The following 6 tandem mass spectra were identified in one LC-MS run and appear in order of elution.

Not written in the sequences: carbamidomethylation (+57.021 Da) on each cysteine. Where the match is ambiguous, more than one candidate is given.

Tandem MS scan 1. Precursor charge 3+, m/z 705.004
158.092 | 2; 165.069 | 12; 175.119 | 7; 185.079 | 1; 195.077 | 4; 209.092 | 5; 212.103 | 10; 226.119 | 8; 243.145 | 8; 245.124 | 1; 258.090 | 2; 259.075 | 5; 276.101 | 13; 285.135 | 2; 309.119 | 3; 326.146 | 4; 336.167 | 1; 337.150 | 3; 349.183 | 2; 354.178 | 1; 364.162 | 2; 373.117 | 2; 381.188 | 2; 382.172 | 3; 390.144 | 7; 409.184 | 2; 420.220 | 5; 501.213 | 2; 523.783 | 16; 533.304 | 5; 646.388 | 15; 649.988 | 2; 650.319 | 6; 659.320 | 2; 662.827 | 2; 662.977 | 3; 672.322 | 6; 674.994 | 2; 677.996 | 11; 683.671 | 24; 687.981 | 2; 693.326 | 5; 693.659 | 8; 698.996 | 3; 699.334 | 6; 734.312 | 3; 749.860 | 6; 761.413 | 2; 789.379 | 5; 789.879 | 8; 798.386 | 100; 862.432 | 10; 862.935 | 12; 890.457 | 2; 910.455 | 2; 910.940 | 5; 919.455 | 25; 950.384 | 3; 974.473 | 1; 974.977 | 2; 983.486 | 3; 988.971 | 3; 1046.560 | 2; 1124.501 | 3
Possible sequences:
1) M(ox)QNKPSSYDREDLLASSR (99%)
Formula: C86H141N27O33S
Cleavages seen: 14 of 17
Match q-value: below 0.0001
Source protein: 3-hydroxydecanoyl-[acyl-carrier-protein] dehydratase (fabA, B6ELS3)
Order taken from the database: Y8-D9
Fragment ions:
158.092 | 2 (y_1-NH3); 165.069 | 12 (n/a); 175.119 | 7 (y_1); 185.079 | 1 (n/a); 195.077 | 4 (n/a); 209.092 | 5 (n/a); 212.103 | 10 (b_2-CH4SO); 226.119 | 8 (n/a); 243.145 | 8 (internal NK); 245.124 | 1 (y_2-NH3); 258.090 | 2 (b_2-H2O); 259.075 | 5 (b_2-NH3); 276.101 | 13 (b_2); 285.135 | 2 (n/a); 309.119 | 3 (n/a); 326.146 | 4 (b_3-CH4SO); 336.167 | 1 (n/a); 337.150 | 3 (n/a); 349.183 | 2 (y_3); 354.178 | 1 (n/a); 364.162 | 2 (n/a); 373.117 | 2 (b_3-NH3); 381.188 | 2 (n/a); 382.172 | 3 (n/a); 390.144 | 7 (b_3); 409.184 | 2 (n/a); 420.220 | 5 (y_4); 501.213 | 2 (b_4-NH3); 523.783 | 16 (y_9 2+); 533.304 | 5 (y_5); 646.388 | 15 (y_6); 649.988 | 2 (n/a); 650.319 | 6 (n/a); 659.320 | 2 (n/a); 662.827 | 2 (y_11 2+); 662.977 | 3 (n/a); 672.322 | 6 (n/a); 674.994 | 2 (n/a); 677.996 | 11 (n/a); 683.671 | 24 (prec-CH4SO 3+); 687.981 | 2 (n/a); 693.326 | 5 (n/a); 693.659 | 8 (n/a); 698.996 | 3 (prec-H2O 3+); 699.334 | 6 (prec-NH3 3+); 734.312 | 3 (b_12 2+); 749.860 | 6 (y_13 2+); 761.413 | 2 (y_7); 789.379 | 5 (y_14-H2O 2+); 789.879 | 8 (y_14-NH3 2+); 798.386 | 100 (y_14 2+); 862.432 | 10 (y_15 2+); 862.935 | 12 (y_15 2+ M+1); 890.457 | 2 (y_8); 910.455 | 2 (y_16-H2O 2+); 910.940 | 5 (y_16-NH3 2+); 919.455 | 25 (y_16 2+); 950.384 | 3 (n/a); 974.473 | 1 (y_17-H2O 2+); 974.977 | 2 (y_17-NH3 2+); 983.486 | 3 (y_17 2+); 988.971 | 3 (n/a); 1046.560 | 2 (y_9); 1124.501 | 3 (n/a)

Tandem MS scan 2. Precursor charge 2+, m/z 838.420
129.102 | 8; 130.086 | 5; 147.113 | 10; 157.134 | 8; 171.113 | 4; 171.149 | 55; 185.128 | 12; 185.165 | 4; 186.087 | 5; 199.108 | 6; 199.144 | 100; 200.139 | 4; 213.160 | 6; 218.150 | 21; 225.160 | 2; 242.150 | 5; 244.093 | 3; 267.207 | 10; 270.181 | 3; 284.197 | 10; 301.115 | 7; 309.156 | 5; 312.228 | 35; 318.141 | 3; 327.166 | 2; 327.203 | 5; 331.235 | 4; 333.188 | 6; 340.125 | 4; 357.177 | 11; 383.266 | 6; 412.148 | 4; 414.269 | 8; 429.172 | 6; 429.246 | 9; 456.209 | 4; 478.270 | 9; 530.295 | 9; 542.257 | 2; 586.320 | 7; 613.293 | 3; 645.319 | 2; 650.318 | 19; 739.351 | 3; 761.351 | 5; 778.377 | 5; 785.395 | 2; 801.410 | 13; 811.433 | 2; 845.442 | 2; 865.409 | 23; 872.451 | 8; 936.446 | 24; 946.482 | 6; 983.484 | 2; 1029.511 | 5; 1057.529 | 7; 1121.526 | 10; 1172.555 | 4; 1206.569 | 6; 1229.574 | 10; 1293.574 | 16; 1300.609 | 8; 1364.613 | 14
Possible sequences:
1) VVIAGDGQASQGDM(ox)IAK (99%)
Formula: C69H118N20O26S
Cleavages seen: 12 of 16
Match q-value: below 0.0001
Source protein: ATP-dependent protease subunit HslV (hslV, B6EMM0)
Order taken from the database: G5-D6, G7-Q8, G12-D13
Fragment ions:
129.102 | 8 (y_1-H2O); 130.086 | 5 (y_1-NH3); 147.113 | 10 (y_1); 157.134 | 8 (internal IA-CO); 171.113 | 4 (n/a); 171.149 | 55 (a_2); 185.128 | 12 (internal IA); 185.165 | 4 (internal VI-CO); 186.087 | 5 (internal GQ); 199.108 | 6 (n/a); 199.144 | 100 (b_2); 200.139 | 4 (y_2-H2O); 213.160 | 6 (internal VI); 218.150 | 21 (y_2); 225.160 | 2 (n/a); 242.150 | 5 (internal IAG); 244.093 | 3 (internal AGD); 267.207 | 10 (n/a); 270.181 | 3 (n/a); 284.197 | 10 (internal VIA); 301.115 | 7 (internal DGQ); 309.156 | 5 (n/a); 312.228 | 35 (b_3); 318.141 | 3 (n/a); 327.166 | 2 (n/a); 327.203 | 5 (n/a); 331.235 | 4 (y_3); 333.188 | 6 (n/a); 340.125 | 4 (n/a); 357.177 | 11 (internal IAGD); 383.266 | 6 (b_4); 412.148 | 4 (n/a); 414.269 | 8 (y_4-CH4SO); 429.172 | 6 (n/a); 429.246 | 9 (n/a); 456.209 | 4 (n/a); 478.270 | 9 (y_4); 530.295 | 9 (n/a); 542.257 | 2 (n/a); 586.320 | 7 (y_6-CH4SO); 613.293 | 3 (n/a); 645.319 | 2 (n/a); 650.318 | 19 (y_6); 739.351 | 3 (y_15 2+); 761.351 | 5 (y_7-NH3); 778.377 | 5 (y_7); 785.395 | 2 (n/a); 801.410 | 13 (y_8-CH4SO); 811.433 | 2 (b_9); 845.442 | 2 (n/a); 865.409 | 23 (y_8); 872.451 | 8 (y_9-CH4SO); 936.446 | 24 (y_9); 946.482 | 6 (n/a); 983.484 | 2 (n/a); 1029.511 | 5 (n/a); 1057.529 | 7 (y_11-CH4SO); 1121.526 | 10 (y_11); 1172.555 | 4 (y_12-CH4SO); 1206.569 | 6 (n/a); 1229.574 | 10 (y_13-CH4SO); 1293.574 | 16 (y_13); 1300.609 | 8 (y_14-CH4SO); 1364.613 | 14 (y_14)

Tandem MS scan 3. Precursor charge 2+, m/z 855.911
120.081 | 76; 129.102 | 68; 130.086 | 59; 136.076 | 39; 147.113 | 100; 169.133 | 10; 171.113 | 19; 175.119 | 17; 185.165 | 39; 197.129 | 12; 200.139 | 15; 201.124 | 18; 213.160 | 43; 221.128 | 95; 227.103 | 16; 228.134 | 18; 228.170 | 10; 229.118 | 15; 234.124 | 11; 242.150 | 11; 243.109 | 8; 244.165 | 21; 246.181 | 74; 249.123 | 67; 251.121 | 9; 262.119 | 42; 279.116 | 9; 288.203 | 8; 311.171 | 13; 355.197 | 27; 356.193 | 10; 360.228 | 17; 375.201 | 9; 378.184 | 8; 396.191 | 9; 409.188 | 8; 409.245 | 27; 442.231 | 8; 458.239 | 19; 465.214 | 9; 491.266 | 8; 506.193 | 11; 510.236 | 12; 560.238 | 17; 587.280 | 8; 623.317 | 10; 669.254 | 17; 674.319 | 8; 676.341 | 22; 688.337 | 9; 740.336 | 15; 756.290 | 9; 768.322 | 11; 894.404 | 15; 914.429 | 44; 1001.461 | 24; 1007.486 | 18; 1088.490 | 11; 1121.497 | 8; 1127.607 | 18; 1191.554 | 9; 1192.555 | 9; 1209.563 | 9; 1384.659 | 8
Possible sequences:
1) VLFMVDGTTTDATDPK (90%)
Formula: C74H119N17O27S
Cleavages seen: 6 of 15
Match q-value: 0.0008
Source protein: tRNA modification GTPase MnmE (mnmE, B6EP39)
Order taken from the database: V1-L2, D6-D14
Fragment ions:
120.081 | 76 (imm F); 129.102 | 68 (y_1-H2O); 130.086 | 59 (y_1-NH3); 136.076 | 39 (n/a); 147.113 | 100 (y_1); 169.133 | 10 (n/a); 171.113 | 19 (n/a); 175.119 | 17 (n/a); 185.165 | 39 (a_2); 197.129 | 12 (n/a); 200.139 | 15 (n/a); 201.124 | 18 (n/a); 213.160 | 43 (b_2); 221.128 | 95 (n/a); 227.103 | 16 (n/a); 228.134 | 18 (n/a); 228.170 | 10 (n/a); 229.118 | 15 (n/a); 234.124 | 11 (n/a); 242.150 | 11 (n/a); 243.109 | 8 (n/a); 244.165 | 21 (y_2); 246.181 | 74 (n/a); 249.123 | 67 (n/a); 251.121 | 9 (n/a); 262.119 | 42 (n/a); 279.116 | 9 (n/a); 288.203 | 8 (n/a); 311.171 | 13 (n/a); 355.197 | 27 (n/a); 356.193 | 10 (n/a); 360.228 | 17 (b_3); 375.201 | 9 (n/a); 378.184 | 8 (internal FMV); 396.191 | 9 (n/a); 409.188 | 8 (n/a); 409.245 | 27 (n/a); 442.231 | 8 (y_4-H2O); 458.239 | 19 (n/a); 465.214 | 9 (n/a); 491.266 | 8 (b_4); 506.193 | 11 (n/a); 510.236 | 12 (n/a); 560.238 | 17 (n/a); 587.280 | 8 (n/a); 623.317 | 10 (n/a); 669.254 | 17 (n/a); 674.319 | 8 (n/a); 676.341 | 22 (n/a); 688.337 | 9 (n/a); 740.336 | 15 (n/a); 756.290 | 9 (n/a); 768.322 | 11 (n/a); 894.404 | 15 (n/a); 914.429 | 44 (n/a); 1001.461 | 24 (n/a); 1007.486 | 18 (n/a); 1088.490 | 11 (n/a); 1121.497 | 8 (y_11); 1127.607 | 18 (n/a); 1191.554 | 9 (n/a); 1192.555 | 9 (n/a); 1209.563 | 9 (n/a); 1384.659 | 8 (n/a)

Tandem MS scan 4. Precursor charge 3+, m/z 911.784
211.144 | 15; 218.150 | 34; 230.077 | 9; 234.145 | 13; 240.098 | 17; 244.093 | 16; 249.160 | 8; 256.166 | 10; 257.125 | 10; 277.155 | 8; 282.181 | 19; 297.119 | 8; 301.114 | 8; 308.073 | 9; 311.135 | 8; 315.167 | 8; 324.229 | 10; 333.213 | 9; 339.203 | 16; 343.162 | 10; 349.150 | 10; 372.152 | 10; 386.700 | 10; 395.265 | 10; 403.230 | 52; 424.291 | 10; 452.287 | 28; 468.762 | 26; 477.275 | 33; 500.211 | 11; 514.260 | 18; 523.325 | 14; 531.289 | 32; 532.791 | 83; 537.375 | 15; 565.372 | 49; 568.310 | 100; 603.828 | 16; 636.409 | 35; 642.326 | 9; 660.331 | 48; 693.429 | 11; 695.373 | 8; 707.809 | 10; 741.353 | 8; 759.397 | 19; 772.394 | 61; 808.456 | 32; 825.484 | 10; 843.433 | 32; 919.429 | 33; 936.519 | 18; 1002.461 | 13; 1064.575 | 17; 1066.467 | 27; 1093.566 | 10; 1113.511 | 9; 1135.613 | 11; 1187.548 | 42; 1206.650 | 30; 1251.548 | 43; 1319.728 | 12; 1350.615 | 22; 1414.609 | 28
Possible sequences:
1) IPIAGIAGDQQAALYGQM(ox)CVEQGQAK (98%)
Formula: C116H189N33O39S2
Cleavages seen: 21 of 25
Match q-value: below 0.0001
Source protein: Glycerol kinase (glpK, B6ER09)
Order taken from the database: I1-P2, G16-Q17, G23-Q24, A25-K26
Fragment ions:
211.144 | 15 (b_2); 218.150 | 34 (y_2); 230.077 | 9 (n/a); 234.145 | 13 (n/a); 240.098 | 17 (n/a); 244.093 | 16 (internal DQ); 249.160 | 8 (internal LY-CO); 256.166 | 10 (internal AAL); 257.125 | 10 (internal QQ); 277.155 | 8 (internal LY); 282.181 | 19 (internal PIA); 297.119 | 8 (n/a); 301.114 | 8 (internal GDQ); 308.073 | 9 (internal M(ox)C); 311.135 | 8 (n/a); 315.167 | 8 (n/a); 324.229 | 10 (b_3); 333.213 | 9 (n/a); 339.203 | 16 (internal PIAG); 343.162 | 10 (n/a); 349.150 | 10 (internal YGQ); 372.152 | 10 (internal DQQ); 386.700 | 10 (n/a); 395.265 | 10 (b_4); 403.230 | 52 (y_4); 424.291 | 10 (a_5); 452.287 | 28 (b_5); 468.762 | 26 (n/a); 477.275 | 33 (n/a); 500.211 | 11 (n/a); 514.260 | 18 (y_5-NH3); 523.325 | 14 (internal PIAGIA); 531.289 | 32 (y_5); 532.791 | 83 (n/a); 537.375 | 15 (a_6); 565.372 | 49 (b_6); 568.310 | 100 (n/a); 603.828 | 16 (n/a); 636.409 | 35 (b_7); 642.326 | 9 (y_6-H2O); 660.331 | 48 (y_6); 693.429 | 11 (b_8); 695.373 | 8 (n/a); 707.809 | 10 (y_12 2+); 741.353 | 8 (n/a); 759.397 | 19 (y_7); 772.394 | 61 (n/a); 808.456 | 32 (b_9); 825.484 | 10 (n/a); 843.433 | 32 (n/a); 919.429 | 33 (y_8); 936.519 | 18 (b_10); 1002.461 | 13 (y_9-CH4SO); 1064.575 | 17 (b_11); 1066.467 | 27 (y_9); 1093.566 | 10 (n/a); 1113.511 | 9 (n/a); 1135.613 | 11 (b_12); 1187.548 | 42 (y_11-CH4SO); 1206.650 | 30 (b_13); 1251.548 | 43 (y_11); 1319.728 | 12 (b_14); 1350.615 | 22 (y_12-CH4SO); 1414.609 | 28 (y_12)

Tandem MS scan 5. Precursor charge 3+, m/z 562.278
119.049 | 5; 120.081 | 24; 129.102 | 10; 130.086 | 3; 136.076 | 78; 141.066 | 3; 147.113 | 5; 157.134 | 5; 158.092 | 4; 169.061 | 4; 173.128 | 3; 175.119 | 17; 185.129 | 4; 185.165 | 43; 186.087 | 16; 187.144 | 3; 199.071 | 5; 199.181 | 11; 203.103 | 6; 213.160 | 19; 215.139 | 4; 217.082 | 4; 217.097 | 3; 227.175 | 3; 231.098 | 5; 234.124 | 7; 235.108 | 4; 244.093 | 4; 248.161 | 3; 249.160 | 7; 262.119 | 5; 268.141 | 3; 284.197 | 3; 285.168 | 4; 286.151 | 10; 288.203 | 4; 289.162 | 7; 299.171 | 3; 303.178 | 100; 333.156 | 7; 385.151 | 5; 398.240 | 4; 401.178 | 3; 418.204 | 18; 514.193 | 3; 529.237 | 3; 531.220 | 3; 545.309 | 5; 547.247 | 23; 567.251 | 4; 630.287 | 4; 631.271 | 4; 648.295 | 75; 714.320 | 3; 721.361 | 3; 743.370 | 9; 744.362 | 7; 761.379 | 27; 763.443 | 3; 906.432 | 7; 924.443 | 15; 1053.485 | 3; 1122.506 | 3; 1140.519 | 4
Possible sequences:
1) VIANFSEYLTEDQR (99%)
Formula: C74H113N19O26
Cleavages seen: 12 of 13
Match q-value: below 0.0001
Source protein: Isocitrate dehydrogenase [NADP] (icd, B6EIM0)
Order taken from the database: V1-I2
Fragment ions:
119.049 | 5 (n/a); 120.081 | 24 (imm F); 129.102 | 10 (n/a); 130.086 | 3 (n/a); 136.076 | 78 (imm Y); 141.066 | 3 (n/a); 147.113 | 5 (n/a); 157.134 | 5 (internal IA-CO); 158.092 | 4 (y_1-NH3); 169.061 | 4 (n/a); 173.128 | 3 (n/a); 175.119 | 17 (y_1); 185.129 | 4 (internal IA); 185.165 | 43 (a_2); 186.087 | 16 (internal AN); 187.144 | 3 (internal LT-CO); 199.071 | 5 (internal SE-H2O); 199.181 | 11 (n/a); 203.103 | 6 (internal TE-CO); 213.160 | 19 (b_2); 215.139 | 4 (internal LT); 217.082 | 4 (internal SE); 217.097 | 3 (internal FS-H2O); 227.175 | 3 (n/a); 231.098 | 5 (internal TE); 234.124 | 7 (internal NF-CO); 235.108 | 4 (internal FS); 244.093 | 4 (internal DQ); 248.161 | 3 (n/a); 249.160 | 7 (n/a); 262.119 | 5 (internal NF); 268.141 | 3 (n/a); 284.197 | 3 (b_3); 285.168 | 4 (y_2-H2O); 286.151 | 10 (y_2-NH3); 288.203 | 4 (n/a); 289.162 | 7 (n/a); 299.171 | 3 (internal IAN); 303.178 | 100 (y_2); 333.156 | 7 (internal ANF); 385.151 | 5 (n/a); 398.240 | 4 (b_4); 401.178 | 3 (y_3-NH3); 418.204 | 18 (y_3); 514.193 | 3 (n/a); 529.237 | 3 (y_4-H2O); 531.220 | 3 (n/a); 545.309 | 5 (b_5); 547.247 | 23 (y_4); 567.251 | 4 (n/a); 630.287 | 4 (y_5-H2O); 631.271 | 4 (y_5-NH3); 648.295 | 75 (y_5); 714.320 | 3 (n/a); 721.361 | 3 (n/a); 743.370 | 9 (b_7-H2O); 744.362 | 7 (b_7-NH3); 761.379 | 27 (b_7); 763.443 | 3 (n/a); 906.432 | 7 (b_8-H2O); 924.443 | 15 (b_8); 1053.485 | 3 (y_8); 1122.506 | 3 (y_9-H2O); 1140.519 | 4 (y_9)

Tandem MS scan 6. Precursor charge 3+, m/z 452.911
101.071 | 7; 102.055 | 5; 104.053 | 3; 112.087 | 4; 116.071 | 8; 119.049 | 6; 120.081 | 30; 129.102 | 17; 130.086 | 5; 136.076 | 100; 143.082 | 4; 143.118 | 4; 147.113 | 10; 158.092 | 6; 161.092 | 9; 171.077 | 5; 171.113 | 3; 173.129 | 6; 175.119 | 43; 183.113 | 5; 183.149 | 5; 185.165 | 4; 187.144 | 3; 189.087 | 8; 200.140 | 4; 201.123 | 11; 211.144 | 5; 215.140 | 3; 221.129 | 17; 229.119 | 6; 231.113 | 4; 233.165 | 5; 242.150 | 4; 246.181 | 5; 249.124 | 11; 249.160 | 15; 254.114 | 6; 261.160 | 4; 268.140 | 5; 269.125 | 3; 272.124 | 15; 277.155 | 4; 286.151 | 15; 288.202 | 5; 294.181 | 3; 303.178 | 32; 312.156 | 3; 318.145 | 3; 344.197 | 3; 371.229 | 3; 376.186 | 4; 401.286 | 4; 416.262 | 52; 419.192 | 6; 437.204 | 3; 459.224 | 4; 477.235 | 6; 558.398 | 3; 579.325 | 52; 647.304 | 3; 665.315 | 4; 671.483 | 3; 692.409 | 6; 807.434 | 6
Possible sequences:
1) TSTFLDIYIQR (99%)
Formula: C62H97N15O19
Cleavages seen: 8 of 10
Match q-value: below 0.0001
Source protein: Formate acetyltransferase (pflB, B6EH58)
Order taken from the database: T1-S2, T3-F4
Fragment ions:
101.071 | 7 (imm Q); 102.055 | 5 (n/a); 104.053 | 3 (n/a); 112.087 | 4 (imm R-NH3); 116.071 | 8 (n/a); 119.049 | 6 (n/a); 120.081 | 30 (imm F); 129.102 | 17 (n/a); 130.086 | 5 (n/a); 136.076 | 100 (imm Y); 143.082 | 4 (n/a); 143.118 | 4 (n/a); 147.113 | 10 (n/a); 158.092 | 6 (y_1-NH3); 161.092 | 9 (a_2); 171.077 | 5 (b_2-H2O); 171.113 | 3 (n/a); 173.129 | 6 (n/a); 175.119 | 43 (y_1); 183.113 | 5 (n/a); 183.149 | 5 (n/a); 185.165 | 4 (n/a); 187.144 | 3 (n/a); 189.087 | 8 (b_2); 200.140 | 4 (n/a); 201.123 | 11 (internal LD-CO); 211.144 | 5 (n/a); 215.140 | 3 (n/a); 221.129 | 17 (internal TF-CO); 229.119 | 6 (internal LD); 231.113 | 4 (internal TF-H2O); 233.165 | 5 (internal FL-CO); 242.150 | 4 (internal IQ); 246.181 | 5 (n/a); 249.124 | 11 (internal TF); 249.160 | 15 (internal IY-CO); 254.114 | 6 (n/a); 261.160 | 4 (internal FL); 268.140 | 5 (n/a); 269.125 | 3 (n/a); 272.124 | 15 (b_3-H2O); 277.155 | 4 (internal IY); 286.151 | 15 (y_2-NH3); 288.202 | 5 (n/a); 294.181 | 3 (n/a); 303.178 | 32 (y_2); 312.156 | 3 (n/a); 318.145 | 3 (n/a); 344.197 | 3 (n/a); 371.229 | 3 (n/a); 376.186 | 4 (internal FLD); 401.286 | 4 (n/a); 416.262 | 52 (y_3); 419.192 | 6 (b_4-H2O); 437.204 | 3 (b_4); 459.224 | 4 (n/a); 477.235 | 6 (internal TFLD); 558.398 | 3 (n/a); 579.325 | 52 (y_4); 647.304 | 3 (b_6-H2O); 665.315 | 4 (b_6); 671.483 | 3 (n/a); 692.409 | 6 (y_5); 807.434 | 6 (y_6)

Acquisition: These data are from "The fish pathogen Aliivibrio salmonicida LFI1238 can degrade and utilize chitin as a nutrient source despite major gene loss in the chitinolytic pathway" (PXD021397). Source organism: Aliivibrio salmonicida LFI1238. Experimental condition: strain: LFI1238; medium: minimal medium with 1% beta-chitin as sole carbon source; time: mid-exponential phase. The enzyme used for digestion was trypsin. Acquisition details: instrument Q Exactive, fragmentation HCD.